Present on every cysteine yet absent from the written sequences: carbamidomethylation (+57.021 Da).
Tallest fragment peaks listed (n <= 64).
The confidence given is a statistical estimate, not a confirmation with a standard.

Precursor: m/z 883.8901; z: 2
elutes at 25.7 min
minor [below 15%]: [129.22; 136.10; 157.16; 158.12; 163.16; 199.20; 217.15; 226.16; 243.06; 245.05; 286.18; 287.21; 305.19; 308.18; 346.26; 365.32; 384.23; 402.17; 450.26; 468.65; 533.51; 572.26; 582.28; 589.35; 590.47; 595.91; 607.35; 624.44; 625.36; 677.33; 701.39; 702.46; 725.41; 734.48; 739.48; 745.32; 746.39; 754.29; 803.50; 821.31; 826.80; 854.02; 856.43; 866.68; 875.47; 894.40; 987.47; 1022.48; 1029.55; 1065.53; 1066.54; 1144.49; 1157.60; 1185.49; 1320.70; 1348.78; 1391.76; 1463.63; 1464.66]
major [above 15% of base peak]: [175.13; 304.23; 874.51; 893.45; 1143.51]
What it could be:
1) GGQGPARPGDEYYDER	0.99
Formula: C74H107N23O28
Monoisotopic mass: 1765.7656 Da
Intensity explained: 72%
Cleavages seen: 9 of 15
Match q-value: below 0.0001
Precursor neutral mass: 1765.766 Da
Fragment matches: Y immonium 136.10 | y1-18 157.16 | y1-17 158.12 | y1 175.13 | b3-17 226.16 | b3 243.06 | y2-18 286.18 | y2-17 287.21 | y2 304.23 | y3-17 402.17 | b6-18 450.26 | y4 582.28 | b7-17 607.35 | b7 624.44 | b7 isotope 625.36 | y12(2+) 734.48 | y5 745.32 | y5 isotope 746.39 | y14(2+) 826.80 | y6-18 856.43 | y6 874.51 | b10 893.45 | b10 isotope 894.40 | b11 1022.48 | y9 1143.51 | y9 isotope 1144.49 | b12 1185.49 | b14 1463.63 | b14 isotope 1464.66

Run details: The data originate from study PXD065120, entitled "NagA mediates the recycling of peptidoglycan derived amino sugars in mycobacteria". Sample from Mycolicibacterium smegmatis. The sample: material: whole cells; medium: Middlebrook 7H9; time: mid-exponential phase (OD600 0.8); genotype: wild type. The peptides result from digestion with trypsin. Data were collected on Orbitrap Fusion. MS2 resolution: low (0.5 m/z tolerance).